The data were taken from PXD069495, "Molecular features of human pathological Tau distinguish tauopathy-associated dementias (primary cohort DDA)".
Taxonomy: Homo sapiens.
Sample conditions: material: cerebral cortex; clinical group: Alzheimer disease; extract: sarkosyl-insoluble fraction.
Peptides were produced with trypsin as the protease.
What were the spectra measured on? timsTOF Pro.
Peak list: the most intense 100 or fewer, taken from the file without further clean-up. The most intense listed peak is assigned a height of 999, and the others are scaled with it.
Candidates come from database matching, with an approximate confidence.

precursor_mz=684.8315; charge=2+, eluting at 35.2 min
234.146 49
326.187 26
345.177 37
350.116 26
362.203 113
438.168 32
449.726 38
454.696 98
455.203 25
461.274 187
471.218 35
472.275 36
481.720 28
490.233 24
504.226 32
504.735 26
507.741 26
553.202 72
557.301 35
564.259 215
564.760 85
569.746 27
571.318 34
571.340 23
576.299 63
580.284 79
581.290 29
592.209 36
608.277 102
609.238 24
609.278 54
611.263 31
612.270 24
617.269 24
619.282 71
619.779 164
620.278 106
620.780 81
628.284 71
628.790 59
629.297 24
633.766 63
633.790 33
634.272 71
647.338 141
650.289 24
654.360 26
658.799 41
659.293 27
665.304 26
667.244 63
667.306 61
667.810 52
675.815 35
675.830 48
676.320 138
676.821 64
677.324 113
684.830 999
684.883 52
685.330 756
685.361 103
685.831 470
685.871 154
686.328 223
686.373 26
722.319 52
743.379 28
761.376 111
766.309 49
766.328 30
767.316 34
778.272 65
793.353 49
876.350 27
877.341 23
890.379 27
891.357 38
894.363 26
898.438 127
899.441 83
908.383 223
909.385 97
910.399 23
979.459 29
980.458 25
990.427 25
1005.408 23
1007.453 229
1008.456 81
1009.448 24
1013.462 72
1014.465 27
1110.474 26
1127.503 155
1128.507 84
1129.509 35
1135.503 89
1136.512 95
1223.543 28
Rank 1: LQNDHNADVQSK
Chance of being right: 99%
Alternative assignments: none close
Modifications: none
Molecular formula: C55H89N19O22
Monoisotopic mass: 1367.6430 Da
Precursor mass error: +4.0 ppm
Bonds covered: 10 of 11
Organism: Homo sapiens
Neutral mass: 1367.648 Da
Order not fixed by the main ion series: S11-K12
Fragment ions: 684.830 (precursor 2+), 685.330 (precursor 2+ iso1), 685.831 (precursor 2+ iso2), 1007.453 (b9), 908.383 (b8), 686.328 (precursor 2+ iso3), 564.259 (y10 2+), 461.274 (y4), 619.779 (y11-NH3 2+), 1127.503 (y10), 647.338 (y6), 676.320 (precursor-NH3 2+), 898.438 (y8), 362.203 (y3), 761.376 (y7), 620.278 (y11-NH3 2+ iso1), 608.277 (b5), 454.696 (b8 2+), 909.385 (b8 iso1), 1136.512 (b10 iso1), 1135.503 (b10), 564.760 (y10 2+ iso1), 1128.507 (y10 iso1), 899.441 (y8 iso1), 620.780 (y11-NH3 2+ iso2), 1008.456 (b9 iso1), 580.284 (a5), 1013.462 (y9), 628.284 (y11 2+), 619.282 (y11-H2O 2+), 676.821 (precursor-NH3 2+ iso1), 576.299 (y5), 628.790 (y11 2+ iso1), 609.278 (b5 iso1), 722.319 (b6), 793.353 (b7), 234.146 (y2), 675.830 (precursor-H2O 2+), 891.357 (b8-NH3), 449.726 (y8 2+), 345.177 (y3-NH3), 471.218 (b4), 1129.509 (y10 iso2), 504.226 (b9 2+), 979.459 (a9), 581.290 (a5 iso1), 1014.465 (y9 iso1), 890.379 (b8-H2O), 1110.474 (y10-NH3), 980.458 (a9 iso1), 990.427 (b9-NH3), 629.297 (y11 2+ iso2)